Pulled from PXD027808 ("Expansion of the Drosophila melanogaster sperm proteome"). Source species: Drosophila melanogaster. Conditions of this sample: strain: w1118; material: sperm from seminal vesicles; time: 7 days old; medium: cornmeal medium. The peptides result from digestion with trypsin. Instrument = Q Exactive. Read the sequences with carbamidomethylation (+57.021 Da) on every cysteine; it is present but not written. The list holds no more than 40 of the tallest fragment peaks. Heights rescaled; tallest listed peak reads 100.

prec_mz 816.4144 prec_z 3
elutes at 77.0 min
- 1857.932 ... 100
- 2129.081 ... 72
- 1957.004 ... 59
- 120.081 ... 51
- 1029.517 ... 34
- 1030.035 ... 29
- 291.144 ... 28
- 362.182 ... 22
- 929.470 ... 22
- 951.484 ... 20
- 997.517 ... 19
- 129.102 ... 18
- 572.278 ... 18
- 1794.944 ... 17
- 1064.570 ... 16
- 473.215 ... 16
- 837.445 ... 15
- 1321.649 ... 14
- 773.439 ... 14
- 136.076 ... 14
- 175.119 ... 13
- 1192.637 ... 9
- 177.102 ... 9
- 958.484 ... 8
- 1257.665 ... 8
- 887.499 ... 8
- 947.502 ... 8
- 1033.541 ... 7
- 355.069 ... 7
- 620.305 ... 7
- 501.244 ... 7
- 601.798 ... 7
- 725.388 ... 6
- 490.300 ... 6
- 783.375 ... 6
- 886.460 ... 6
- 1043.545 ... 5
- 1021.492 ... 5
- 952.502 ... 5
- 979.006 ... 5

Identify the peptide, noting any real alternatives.
GGGFATVSSAYKEQLNSLM[Oxidation]TTLR
Probability: 0.99

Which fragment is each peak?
[(175.119, "y1+"), (490.300, "y4+"), (837.445, "y7+"), (951.484, "y8+"), (1064.570, "y9+"), (1192.637, "y10+"), (725.388, "y12++"), (1857.932, "y16+"), (929.470, "y16++"), (1957.004, "y17+"), (979.006, "y17++"), (1029.517, "y18++"), (2129.081, "y19+"), (620.305, "y5-NH3+"), (473.215, "b6-H2O+"), (572.278, "b7-H2O+"), (1021.492, "b20-NH3++"), (120.081, "Imm-F"), (136.076, "Imm-Y")]

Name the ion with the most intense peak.
Ion y16+ is the peak at m/z 1857.932: the last 16 residues (SSAYKEQLNSLMTTLR), charge 1+.